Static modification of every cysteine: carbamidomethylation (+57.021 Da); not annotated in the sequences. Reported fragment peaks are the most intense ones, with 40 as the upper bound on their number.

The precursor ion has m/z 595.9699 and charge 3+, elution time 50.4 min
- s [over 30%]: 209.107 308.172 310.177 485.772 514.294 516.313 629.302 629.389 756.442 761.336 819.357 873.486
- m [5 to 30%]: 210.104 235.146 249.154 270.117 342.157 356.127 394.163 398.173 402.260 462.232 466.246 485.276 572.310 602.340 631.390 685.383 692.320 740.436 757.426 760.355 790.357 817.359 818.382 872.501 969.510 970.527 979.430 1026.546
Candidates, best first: {"AHVTGYMGPDQLNAALK": "near certain"}
Calculated mass: 1784.8880 Da
Mass error: -0.0 ppm
Explained intensity: 38%
Bonds covered: 9 of 16
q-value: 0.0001
Neutral mass: 1784.888 Da
Assignments:
209.107,b2
308.172,b3
466.246,b5
485.276,y9²⁺
516.313,y5
629.302,b6
629.389,y6
740.436,y7-NH3
760.355,b7
817.359,b8
872.501,y8
1026.546,y10

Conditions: Origin (species): Oncorhynchus mykiss. Posterior intestinal mucosa scraped, pooled from 3 fish, lysed in urea/thiourea/CHAPS buffer, FASP digestion with trypsin/Lys-C, iRT peptides spiked; microflow C18 LC on TripleTOF 5600+, information-dependent acquisition (Top-40) for library, SWATH for quantification. Sample details: material: posterior intestinal mucosa; treatment: mock exposure (sterile tryptic soya broth); time: 3 days post exposure; extract: FASP tryptic digest. enzyme=trypsin. MS/MS acquired on TripleTOF 5600.